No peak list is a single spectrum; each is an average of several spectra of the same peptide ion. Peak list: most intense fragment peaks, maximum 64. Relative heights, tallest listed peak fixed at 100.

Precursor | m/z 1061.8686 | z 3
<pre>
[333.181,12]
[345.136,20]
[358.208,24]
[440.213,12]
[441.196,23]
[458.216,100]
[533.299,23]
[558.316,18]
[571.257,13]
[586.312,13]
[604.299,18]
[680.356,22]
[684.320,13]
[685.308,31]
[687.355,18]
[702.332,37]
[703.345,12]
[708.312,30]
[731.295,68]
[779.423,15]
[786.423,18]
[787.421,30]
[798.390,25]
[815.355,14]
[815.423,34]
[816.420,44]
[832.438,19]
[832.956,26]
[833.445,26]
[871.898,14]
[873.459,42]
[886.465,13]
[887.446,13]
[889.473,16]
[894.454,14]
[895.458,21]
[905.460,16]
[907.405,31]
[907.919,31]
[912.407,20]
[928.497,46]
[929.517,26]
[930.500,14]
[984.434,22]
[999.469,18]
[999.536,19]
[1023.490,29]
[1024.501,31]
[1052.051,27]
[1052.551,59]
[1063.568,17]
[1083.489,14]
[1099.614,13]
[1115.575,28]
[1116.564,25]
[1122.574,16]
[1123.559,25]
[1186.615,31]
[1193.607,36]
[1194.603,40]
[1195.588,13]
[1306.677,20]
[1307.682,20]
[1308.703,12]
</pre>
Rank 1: AALEDAC(+57.02)PGVVSC(+57.02)ADILALAAEISVELSGGPK
Estimated probability: 90%
Modified residues: carbamidomethylation on C7 and carbamidomethylation on C13; Chemical formula: C136H227N35O48S2; Monoisotopic mass: 3182.5839 Da; Explained intensity: 20%; Bond coverage: 11 of 31
Ions assigned:
358.208,y4
558.316,y6
687.355,y7
786.423,y8
873.459,y9
1115.575,y11
1186.615,y12
571.257,b6
731.295,b7
984.434,b10
1083.489,b11
1116.564,y11 13C

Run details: This sample is of Zea mays origin. The experiment used CID for fragmentation.